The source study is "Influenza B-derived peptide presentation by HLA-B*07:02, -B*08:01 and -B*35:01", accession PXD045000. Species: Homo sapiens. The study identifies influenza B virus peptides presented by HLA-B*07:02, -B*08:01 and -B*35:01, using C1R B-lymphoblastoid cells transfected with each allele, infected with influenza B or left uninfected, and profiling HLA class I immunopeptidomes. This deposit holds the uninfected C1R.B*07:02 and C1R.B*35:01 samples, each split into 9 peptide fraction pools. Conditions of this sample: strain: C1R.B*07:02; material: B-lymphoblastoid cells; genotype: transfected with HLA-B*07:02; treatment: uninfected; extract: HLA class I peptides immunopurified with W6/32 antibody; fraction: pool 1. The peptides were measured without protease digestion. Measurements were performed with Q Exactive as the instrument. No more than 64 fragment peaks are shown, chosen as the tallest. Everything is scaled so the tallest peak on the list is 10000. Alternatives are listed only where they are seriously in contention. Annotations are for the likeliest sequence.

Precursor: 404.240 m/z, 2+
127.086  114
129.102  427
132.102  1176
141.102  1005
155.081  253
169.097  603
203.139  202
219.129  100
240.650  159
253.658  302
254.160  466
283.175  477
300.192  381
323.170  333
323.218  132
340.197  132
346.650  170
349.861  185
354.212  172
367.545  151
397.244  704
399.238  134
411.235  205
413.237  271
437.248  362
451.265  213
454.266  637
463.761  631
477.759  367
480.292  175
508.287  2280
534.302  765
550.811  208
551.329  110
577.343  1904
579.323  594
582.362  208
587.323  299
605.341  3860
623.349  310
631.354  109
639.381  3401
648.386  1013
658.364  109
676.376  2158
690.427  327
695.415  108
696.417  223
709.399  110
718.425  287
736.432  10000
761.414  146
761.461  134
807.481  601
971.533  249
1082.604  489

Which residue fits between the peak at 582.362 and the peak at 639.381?
The residue matching the gap of 57.019 is glycine (G), residue mass 57.021.

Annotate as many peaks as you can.
ion	m/z
y8+	736.432
b7+	605.341
y7+	639.381
b6+	508.287
b8+	676.376
a7+	577.343
y1+	132.102
a8+	648.386
a2+	141.102
int PGKGPP	534.302
y4+	397.244
y5+	454.266
b2+	169.097
int PGK	283.175
y3+	300.192
int PGKGP	437.248
int GPPA	323.170
b7-H2O+	587.323
int PG	155.081
y6+	582.362
b5+	411.235
y2+	203.139
a6+	480.292
b4+	354.212
int PGKG	340.197
int PG-CO	127.086
b8-H2O+	658.364

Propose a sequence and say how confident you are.
APGKGPPAL
Probability correct: 99%

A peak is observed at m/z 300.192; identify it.
The peak at m/z 300.192 is y3+: the last 3 residues (PAL), charge 1+.

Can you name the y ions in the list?
y1, y2, y3, y4, y5, y6, y7 and y8.

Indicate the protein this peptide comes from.
Kremen protein 2 (KREMEN2, Q8NCW0), residues 398 to 406.